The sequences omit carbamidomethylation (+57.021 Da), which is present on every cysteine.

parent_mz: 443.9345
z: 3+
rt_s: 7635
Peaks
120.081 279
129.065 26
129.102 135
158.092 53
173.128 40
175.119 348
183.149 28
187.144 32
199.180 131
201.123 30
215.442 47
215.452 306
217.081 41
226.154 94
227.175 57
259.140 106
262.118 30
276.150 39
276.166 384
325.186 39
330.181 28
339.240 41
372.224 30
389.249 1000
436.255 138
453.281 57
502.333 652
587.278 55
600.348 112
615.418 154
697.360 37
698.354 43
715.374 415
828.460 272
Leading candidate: KPLNFDLLITR (secure)
PTMs: none | Error: +0.0 ppm | Share of listed intensity explained: 86% | Bond coverage: 9 of 10 | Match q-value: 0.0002 | Neutral mass: 1328.782 Da | Stretches of unproven order: K1-P2
Annotated peaks: {"y3": 389.25, "y4": 502.33, "b6": 715.37, "y2": 276.17, "y1": 175.12, "imm F": 120.08, "b7": 828.46, "y5": 615.42, "b4-NH3": 436.26, "int LL-CO": 199.18, "b5": 600.35, "y2-NH3": 259.14, "b2": 226.15, "b4": 453.28, "int LL": 227.18, "int PLNFD": 587.28, "y1-NH3": 158.09, "b6-NH3": 698.35, "b3": 339.24, "int PLN": 325.19, "b6-H2O": 697.36, "y3-NH3": 372.22, "int NF": 262.12}

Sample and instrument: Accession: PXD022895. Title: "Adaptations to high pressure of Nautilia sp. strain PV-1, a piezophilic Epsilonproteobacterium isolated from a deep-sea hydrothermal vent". The sample originates from Nautilia sp. PV-1. The study examines how hydrostatic pressure affects protein expression in a piezophilic, thermophilic, chemolithoautotrophic deep-sea vent bacterium. Cells were grown in a high-pressure continuous culture at high pressure (20 MPa) and low pressure, and in low-pressure batch culture, and compared by label-free spectral-counting proteomics with two biological and two technical replicates. Sample details: strain: PV-1; material: cells; genome: NZ_CP026530. Enzyme used for proteolysis: trypsin. Instrument used: Q Exactive HF.